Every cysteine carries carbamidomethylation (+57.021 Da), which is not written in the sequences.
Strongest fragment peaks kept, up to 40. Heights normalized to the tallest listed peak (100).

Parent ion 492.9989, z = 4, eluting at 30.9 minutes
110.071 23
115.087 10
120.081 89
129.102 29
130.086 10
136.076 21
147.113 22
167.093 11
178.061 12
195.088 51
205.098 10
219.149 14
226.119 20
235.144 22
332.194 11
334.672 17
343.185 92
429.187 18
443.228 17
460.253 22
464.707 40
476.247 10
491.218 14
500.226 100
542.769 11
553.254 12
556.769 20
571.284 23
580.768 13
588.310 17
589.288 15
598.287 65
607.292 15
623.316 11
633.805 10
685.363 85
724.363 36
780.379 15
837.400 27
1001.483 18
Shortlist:
1. GHSFSFHGAALTAPQQGQK (confidence 0.99)
Modifications: none | Chemical formula: C87H129N27O26 | Error: +3.2 ppm | Intensity explained: 76% | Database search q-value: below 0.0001 | Neutral mass: 1967.966 Da
What each peak is:
110.071  H immonium
120.081  F immonium
129.102  y1-H2O
130.086  y1-NH3
147.113  y1
167.093  a2
195.088  b2
226.119  internal PQ
332.194  y3
334.672  y6-NH3^2+
343.185  y6^2+
429.187  b4
443.228  y4-NH3
460.253  y4
464.707  b9^2+
491.218  b10-H2O^2+
500.226  b10^2+
556.769  b11^2+
571.284  y5-NH3
588.310  y5
598.287  b12-H2O^2+
607.292  b12^2+
633.805  b13-H2O^2+
685.363  y6

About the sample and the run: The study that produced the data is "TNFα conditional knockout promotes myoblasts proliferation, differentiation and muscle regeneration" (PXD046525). Species: Mus musculus. The study asks how loss of TNFα in muscle affects myoblast differentiation and which proteins in the TNFα pathway change. Primary myoblasts from floxed control and TNFα conditional knockout mice were differentiated for 2 days, and their nuclear and cytoplasmic proteins were profiled separately. Conditions of this sample: material: primary myoblasts; genotype: floxed control (Tnf flox); time: 2 days differentiation; extract: cytoplasmic protein fraction. Digested with trypsin. Acquisition: HCD on Orbitrap Exploris 480.